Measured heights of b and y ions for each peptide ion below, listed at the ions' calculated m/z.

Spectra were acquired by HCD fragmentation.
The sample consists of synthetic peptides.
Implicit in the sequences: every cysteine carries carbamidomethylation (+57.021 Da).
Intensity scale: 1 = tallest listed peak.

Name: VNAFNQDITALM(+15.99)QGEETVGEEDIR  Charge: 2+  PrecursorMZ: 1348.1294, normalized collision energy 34
288.203=1.000 y2
175.119=0.488 y1
718.337=0.398 y6
285.156=0.269 b3
214.119=0.206 b2
1047.495=0.194 y9

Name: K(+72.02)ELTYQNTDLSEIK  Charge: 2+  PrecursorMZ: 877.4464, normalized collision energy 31
330.166=1.000 b2
443.250=0.547 b3
1210.595=0.398 y10
1311.643=0.370 y11
476.271=0.255 y4
1047.532=0.243 y9
1424.727=0.241 y12
919.473=0.235 y8
589.356=0.194 y5
260.197=0.192 y2
147.113=0.170 y1
544.298=0.112 b4
805.430=0.111 y7
704.383=0.102 y6
1553.769=0.054 y13
389.239=0.048 y3
835.420=0.034 b6
1165.537=0.032 b9
707.361=0.026 b5
475.235=0.026 b7 2+
605.801=0.018 y10 2+
656.325=0.017 y11 2+
949.463=0.011 b7
1050.510=0.010 b8
524.269=0.007 y9 2+
1278.621=0.004 b10
583.272=0.004 b9 2+
525.759=0.004 b8 2+
1494.696=0.003 b12
777.388=0.003 y13 2+
1607.780=0.002 b13
712.867=0.002 y12 2+

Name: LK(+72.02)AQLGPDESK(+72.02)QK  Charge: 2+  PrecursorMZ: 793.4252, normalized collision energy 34
960.463=1.000 y8
314.207=0.703 b2
1272.643=0.618 y11
1073.547=0.481 y9
903.442=0.417 y7
385.245=0.332 b3
513.303=0.182 b4
562.320=0.160 y4
691.362=0.140 y5
475.287=0.107 y3
1201.606=0.094 y10
147.113=0.061 y1
275.171=0.057 y2
626.387=0.054 b5
806.389=0.045 y6
736.883=0.034 y12 2+
1111.563=0.024 b10
452.225=0.022 y7 2+
683.409=0.019 b6
537.277=0.016 y9 2+

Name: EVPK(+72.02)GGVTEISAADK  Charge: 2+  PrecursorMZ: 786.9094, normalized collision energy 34
672.854=1.000 y13 2+
1047.532=0.499 y11
1344.701=0.156 y13
491.246=0.149 y5
147.113=0.129 y1
834.420=0.126 y8
990.510=0.111 y10
1247.648=0.109 y12
262.140=0.099 y2
333.177=0.088 y3
604.330=0.076 y6
624.328=0.060 y12 2+
404.214=0.052 y4
229.118=0.041 b2
733.373=0.041 y7
933.489=0.038 y9

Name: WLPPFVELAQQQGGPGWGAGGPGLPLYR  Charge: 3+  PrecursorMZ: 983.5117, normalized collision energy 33
1057.579=1.000 y11
548.319=0.856 y4
929.520=0.493 y9
815.477=0.275 y7
1000.557=0.255 y10
872.499=0.221 y8
175.119=0.219 y1
1397.732=0.155 y14
1243.658=0.134 y12
1511.775=0.129 y16
699.370=0.101 y14 2+
1300.680=0.096 y13
300.171=0.096 b2
983.998=0.078 y20 2+
338.182=0.077 y2
1454.754=0.062 y15
408.242=0.055 y7 2+
740.413=0.054 b6
982.540=0.053 b8
718.425=0.044 y6
1053.577=0.044 b9
1040.540=0.037 y21 2+
1181.635=0.033 b10
1551.795=0.033 b14
661.403=0.032 y5
869.456=0.031 b7
641.345=0.028 b5
331.205=0.026 y5 2+
1325.182=0.025 y26 2+
727.881=0.025 y15 2+
451.266=0.020 y3

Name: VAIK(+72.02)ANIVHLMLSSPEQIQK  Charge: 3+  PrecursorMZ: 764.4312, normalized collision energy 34
171.113=1.000 b2
1160.598=0.951 y10
742.409=0.890 y6
916.473=0.853 y8
1410.741=0.647 y12
1029.557=0.638 y9
1004.548=0.619 y17 2+
904.490=0.613 y16 2+
1273.682=0.603 y11
829.441=0.499 y7
275.171=0.356 y2
1061.090=0.328 y18 2+
705.874=0.292 y12 2+
388.255=0.286 y3
147.113=0.236 y1
516.314=0.207 y4
1509.809=0.193 y13
284.197=0.179 b3
755.408=0.169 y13 2+
509.806=0.156 b9 2+
868.972=0.149 y15 2+
566.348=0.145 b10 2+
484.313=0.124 b4
1096.609=0.110 y19 2+
782.477=0.093 b7
669.393=0.086 b6
1262.729=0.083 b11
1018.604=0.083 b9
811.950=0.073 y14 2+
1131.688=0.066 b10
645.357=0.060 y5
1622.893=0.052 y14
371.708=0.045 y6 2+

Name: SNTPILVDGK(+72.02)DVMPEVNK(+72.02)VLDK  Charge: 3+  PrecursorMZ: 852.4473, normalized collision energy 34
1113.615=1.000 y9
557.311=0.293 y9 2+
1244.656=0.205 y10
202.082=0.195 b2
887.520=0.159 y7
1458.751=0.149 y12
788.451=0.146 y6
303.130=0.127 b3
1016.562=0.112 y8
725.419=0.101 b7
1311.679=0.085 b12
1212.611=0.084 b11
474.292=0.079 y4
147.113=0.078 y1
375.224=0.077 y3
262.140=0.067 y2
674.408=0.064 y5
626.351=0.044 b6
513.267=0.041 b5
1343.724=0.032 y11
1097.584=0.030 b10
656.343=0.025 b12 2+
400.183=0.019 b4
1715.888=0.014 y14
622.831=0.013 y10 2+

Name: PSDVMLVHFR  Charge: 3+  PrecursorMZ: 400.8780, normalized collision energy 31
459.246=1.000 y3
558.315=0.706 y4
671.399=0.575 y5
802.439=0.455 y6
175.119=0.393 y1
230.127=0.373 y3 2+
322.187=0.359 y2
399.187=0.320 b4
530.228=0.246 b5
401.723=0.226 y6 2+
300.119=0.222 b3
185.092=0.130 b2
552.287=0.128 y9 2+
336.203=0.106 y5 2+
279.661=0.104 y4 2+
451.257=0.093 y7 2+
643.312=0.084 b6
901.508=0.081 y7
508.771=0.048 y8 2+
1016.535=0.007 y8
513.758=0.005 b9 2+
440.223=0.003 b8 2+
1026.508=0.002 b9

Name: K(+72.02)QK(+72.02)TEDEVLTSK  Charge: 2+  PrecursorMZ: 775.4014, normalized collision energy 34
1021.505=1.000 y9
1221.621=1.000 y10
329.182=0.922 b2
147.113=0.819 y1
335.193=0.735 y3
448.277=0.721 y4
529.298=0.635 b3
234.145=0.628 y2
920.457=0.242 y8
791.415=0.232 y7
1003.458=0.203 b7
547.345=0.158 y5

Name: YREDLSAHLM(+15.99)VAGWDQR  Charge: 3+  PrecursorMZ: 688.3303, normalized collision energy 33
303.178=1.000 y2
835.394=0.732 b7
486.730=0.729 b8 2+
732.342=0.549 y6
616.790=0.357 b10 2+
543.272=0.323 b9 2+
831.411=0.306 y7
175.119=0.268 y1
661.305=0.262 y5
972.453=0.224 b8
978.446=0.212 y8
564.241=0.149 b4
880.907=0.128 b15 2+
764.357=0.087 b6
666.324=0.084 b11 2+
701.843=0.074 b12 2+
1091.530=0.071 y9
730.354=0.067 b13 2+
604.284=0.040 y4
677.325=0.029 b5
614.798=0.028 y10 2+
339.166=0.026 b5 2+

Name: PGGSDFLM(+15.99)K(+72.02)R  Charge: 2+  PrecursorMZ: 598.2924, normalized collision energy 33
1098.525=1.000 y9
175.119=0.859 y1
155.081=0.587 b2
782.423=0.477 y5
897.450=0.417 y6
1041.503=0.403 y8
414.162=0.390 b5
212.103=0.360 b3
635.354=0.332 y4
522.270=0.270 y3
299.135=0.215 b4
984.482=0.175 y7
375.235=0.156 y2
561.230=0.092 b6

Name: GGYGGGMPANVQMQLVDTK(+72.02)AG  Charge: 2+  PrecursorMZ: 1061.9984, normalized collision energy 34
347.193=1.000 y3
1446.726=0.873 y13
961.420=0.516 b11
580.218=0.488 b7
1089.478=0.482 b12
449.178=0.331 b6
1348.577=0.311 b14
1220.519=0.263 b13
278.114=0.214 b3
448.240=0.194 y4
335.135=0.168 b4

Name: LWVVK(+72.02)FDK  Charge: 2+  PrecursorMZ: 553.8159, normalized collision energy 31
807.461=1.000 y6
300.171=0.845 b2
708.393=0.429 y5
609.324=0.279 y4
993.540=0.262 y7
409.208=0.253 y3
147.113=0.166 y1
262.140=0.154 y2
497.274=0.027 y7 2+
404.234=0.011 y6 2+
305.166=0.010 y4 2+
698.424=0.007 b5
845.492=0.006 b6
498.307=0.002 b4